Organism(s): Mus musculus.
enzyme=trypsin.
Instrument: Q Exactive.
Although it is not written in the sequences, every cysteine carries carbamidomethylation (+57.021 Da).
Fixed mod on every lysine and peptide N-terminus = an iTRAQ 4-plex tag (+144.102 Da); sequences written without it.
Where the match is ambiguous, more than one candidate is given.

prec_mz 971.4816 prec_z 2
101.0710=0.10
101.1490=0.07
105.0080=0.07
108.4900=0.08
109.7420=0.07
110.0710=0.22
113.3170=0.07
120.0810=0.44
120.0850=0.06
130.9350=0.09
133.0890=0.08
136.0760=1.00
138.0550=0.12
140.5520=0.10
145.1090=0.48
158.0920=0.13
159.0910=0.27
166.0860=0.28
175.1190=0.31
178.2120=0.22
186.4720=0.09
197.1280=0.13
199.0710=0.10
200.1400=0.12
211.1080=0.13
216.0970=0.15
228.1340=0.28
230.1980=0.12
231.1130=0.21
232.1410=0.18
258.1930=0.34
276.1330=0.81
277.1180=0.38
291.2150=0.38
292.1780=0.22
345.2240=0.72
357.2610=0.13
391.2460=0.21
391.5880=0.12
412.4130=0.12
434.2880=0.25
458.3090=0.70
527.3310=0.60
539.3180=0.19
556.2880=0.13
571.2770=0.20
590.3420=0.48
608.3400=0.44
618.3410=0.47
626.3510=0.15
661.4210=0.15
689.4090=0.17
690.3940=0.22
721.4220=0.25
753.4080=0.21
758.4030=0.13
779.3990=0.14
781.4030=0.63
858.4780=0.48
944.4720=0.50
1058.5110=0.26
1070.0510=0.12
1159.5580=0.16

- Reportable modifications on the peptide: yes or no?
  No, none.

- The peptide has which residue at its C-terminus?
  F, that is, phenylalanine.

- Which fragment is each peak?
  101.07: Q immonium, 120.08: F immonium, 136.08: Y immonium, 145.11: whole tag, 166.09: y1+, 232.14: b1+, 276.13: y2-H2O+, 277.12: y2-NH3+, 345.22: b2+, 458.31: b3+, 590.34: a4+, 618.34: b4+, 753.41: a5+, 781.40: b5+, 944.47: b6+, 1058.51: b7+, 1159.56: b8+

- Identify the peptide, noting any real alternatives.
  SIICYYNTYQVVQF
Probability correct: 0.99

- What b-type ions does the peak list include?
  b1, b2, b3, b4, b5, b6, b7 and b8.

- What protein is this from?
  Ragulator complex protein LAMTOR3 (Lamtor3, O88653), residues 70 to 83.